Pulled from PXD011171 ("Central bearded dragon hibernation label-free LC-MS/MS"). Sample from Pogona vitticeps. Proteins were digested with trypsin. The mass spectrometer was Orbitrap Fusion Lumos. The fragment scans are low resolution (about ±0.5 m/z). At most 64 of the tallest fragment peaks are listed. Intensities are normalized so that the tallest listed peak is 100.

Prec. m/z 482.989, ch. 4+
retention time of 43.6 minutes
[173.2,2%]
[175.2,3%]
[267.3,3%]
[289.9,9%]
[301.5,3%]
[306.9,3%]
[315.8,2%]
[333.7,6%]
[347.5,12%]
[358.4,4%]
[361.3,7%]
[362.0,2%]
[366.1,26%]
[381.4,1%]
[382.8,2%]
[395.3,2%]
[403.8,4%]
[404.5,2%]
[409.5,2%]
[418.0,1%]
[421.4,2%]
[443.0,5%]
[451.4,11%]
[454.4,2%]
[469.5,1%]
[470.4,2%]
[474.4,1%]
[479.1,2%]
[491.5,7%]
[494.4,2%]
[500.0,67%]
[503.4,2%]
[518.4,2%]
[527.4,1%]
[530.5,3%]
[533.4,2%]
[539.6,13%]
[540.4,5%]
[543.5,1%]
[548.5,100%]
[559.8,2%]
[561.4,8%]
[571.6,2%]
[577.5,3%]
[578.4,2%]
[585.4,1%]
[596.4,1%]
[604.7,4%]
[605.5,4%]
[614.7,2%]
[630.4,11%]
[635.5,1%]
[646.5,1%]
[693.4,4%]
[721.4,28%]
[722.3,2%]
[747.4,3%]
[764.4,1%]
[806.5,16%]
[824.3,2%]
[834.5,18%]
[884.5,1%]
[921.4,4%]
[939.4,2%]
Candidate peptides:
1. SIRGFC(+57.02)LPPHC(+57.02)SRGER (0.99)
Mods: carbamidomethylation on C6 and carbamidomethylation on C11
Formula: C80H129N29O23S2
Theoretical neutral mass: 1927.9258 Da
Matched intensity: 69%
Protein: creatine kinase (CKB, A0A6J0V223)
Observed mass: 1927.927 Da
Peak annotations:
548.5 y9++
500.0 y8++
721.4 b6
366.1 y9+++
834.5 b7
806.5 a7
539.6 y9-H2O++
451.4 y7++
561.4 b5
361.3 y3
693.4 a6
921.4 y15++
175.2 y1
747.4 y6-NH3
533.4 a5
722.3 b6 iso1